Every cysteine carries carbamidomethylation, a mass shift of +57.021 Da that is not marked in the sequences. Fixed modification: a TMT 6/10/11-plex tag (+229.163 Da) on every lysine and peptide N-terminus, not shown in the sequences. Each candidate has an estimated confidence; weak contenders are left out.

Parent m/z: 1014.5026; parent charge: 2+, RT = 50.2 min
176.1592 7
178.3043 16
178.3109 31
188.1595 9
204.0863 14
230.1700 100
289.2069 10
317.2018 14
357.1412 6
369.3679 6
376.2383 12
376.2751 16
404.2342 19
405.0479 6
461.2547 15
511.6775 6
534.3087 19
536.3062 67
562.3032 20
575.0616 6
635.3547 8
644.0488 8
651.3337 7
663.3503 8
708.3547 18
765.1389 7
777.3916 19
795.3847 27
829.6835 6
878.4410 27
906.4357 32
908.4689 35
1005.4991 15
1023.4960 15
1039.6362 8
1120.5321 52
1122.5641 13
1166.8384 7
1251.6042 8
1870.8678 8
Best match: SSGTTNEVDISGDCK
Certainty: 0.99
Alternatives: none close
Calculated monoisotopic mass: 2026.9883 Da; Precursor mass error: +1.2 ppm; Matched intensity: 79%; From protein: Microsomal triglyceride transfer protein large subunit (Mttp, O08601); Taxon: Mus musculus; Measured neutral mass: 2026.991 Da; Termini: one end was not made by the enzyme; Residues whose order the peaks leave open: none
Peak identities: y1 376.2751, y2 536.3062, y3 651.3337, y4 708.3547, y5 795.3847, y6 908.4689, y7 1023.4960, y8 1122.5641, y9 1251.6042, b1 317.2018, b2 404.2342, b3 461.2547, b4 562.3032, b5 663.3503, b6 777.3916, b7 906.4357, b8 1005.4991, b9 1120.5321, a1 289.2069, a2 376.2383, a4 534.3087, a5 635.3547, a7 878.4410, tag ion 230.1700

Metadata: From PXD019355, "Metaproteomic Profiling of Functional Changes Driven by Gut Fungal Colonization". The sample originates from Mus musculus. Sample conditions: material: jejunal tissue. Enzymatic digestion was performed using trypsin. Instrument and fragmentation method: Orbitrap Fusion Lumos, HCD.